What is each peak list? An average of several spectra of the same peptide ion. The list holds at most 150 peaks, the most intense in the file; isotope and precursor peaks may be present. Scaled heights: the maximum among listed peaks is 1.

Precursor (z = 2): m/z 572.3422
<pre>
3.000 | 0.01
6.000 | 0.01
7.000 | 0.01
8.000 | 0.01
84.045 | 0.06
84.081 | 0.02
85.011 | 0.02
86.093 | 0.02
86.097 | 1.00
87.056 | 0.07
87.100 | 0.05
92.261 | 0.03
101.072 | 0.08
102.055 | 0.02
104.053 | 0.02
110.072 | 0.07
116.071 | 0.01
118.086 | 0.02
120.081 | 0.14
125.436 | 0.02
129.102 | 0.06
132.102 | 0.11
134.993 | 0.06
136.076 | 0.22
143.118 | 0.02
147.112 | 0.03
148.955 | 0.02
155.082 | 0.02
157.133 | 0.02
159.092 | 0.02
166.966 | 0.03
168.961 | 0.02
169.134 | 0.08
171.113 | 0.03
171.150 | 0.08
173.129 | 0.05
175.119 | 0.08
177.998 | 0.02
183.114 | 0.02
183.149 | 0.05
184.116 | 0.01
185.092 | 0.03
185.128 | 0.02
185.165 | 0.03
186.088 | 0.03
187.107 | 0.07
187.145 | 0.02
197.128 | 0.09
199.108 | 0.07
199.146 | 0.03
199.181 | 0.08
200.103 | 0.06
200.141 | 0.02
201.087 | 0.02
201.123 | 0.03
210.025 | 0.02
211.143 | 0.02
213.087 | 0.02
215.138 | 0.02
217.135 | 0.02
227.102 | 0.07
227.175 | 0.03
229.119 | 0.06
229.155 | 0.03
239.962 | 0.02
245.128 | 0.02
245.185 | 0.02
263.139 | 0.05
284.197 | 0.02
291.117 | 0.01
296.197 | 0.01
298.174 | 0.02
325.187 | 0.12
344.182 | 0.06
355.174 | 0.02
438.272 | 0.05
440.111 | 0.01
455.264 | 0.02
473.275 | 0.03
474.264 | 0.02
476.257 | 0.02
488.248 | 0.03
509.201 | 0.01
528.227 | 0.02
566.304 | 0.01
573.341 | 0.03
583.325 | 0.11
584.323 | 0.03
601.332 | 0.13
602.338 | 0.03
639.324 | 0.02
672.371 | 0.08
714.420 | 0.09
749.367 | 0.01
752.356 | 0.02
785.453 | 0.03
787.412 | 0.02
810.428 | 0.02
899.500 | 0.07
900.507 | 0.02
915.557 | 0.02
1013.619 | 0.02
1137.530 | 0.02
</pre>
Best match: IPVQYLANLL
Estimated confidence: high, 99%
Close rivals: n/a
Mods: none
Elemental formula: C55H90N12O14
Matched intensity: 52%
Bond coverage: 7 of 9
Source protein: Respiratory nitrate reductase 1 beta chain (narH, P11349)
Residues: 385-394
Ions assigned: 86.097 [immonium L/I] | 136.076 [immonium Y] | 601.332 [b5] | 325.187 [int(PVQ)] | 132.102 [y1] | 583.325 [b5-H2O] | 714.420 [b6] | 672.371 [int(PVQYLA)] | 101.072 [immonium Q] | 87.056 [immonium N] | 899.500 [b8] | 84.045 [immonium Q-NH3] | 438.272 [b4] | 87.100 [immonium L/I+i] | 183.149 [a2] | 488.248 [int(PVQY)] | 584.323 [b5-H2O+i] | 227.175 [y2-H2O] | 785.453 [b7] | 602.338 [b5+i] | 573.341 [a5] | 211.143 [b2] | 476.257 [int(QYLA)] | 900.507 [b8+i] | 245.185 [y2]

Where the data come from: The sample originates from Escherichia coli. Fragmentation | HCD.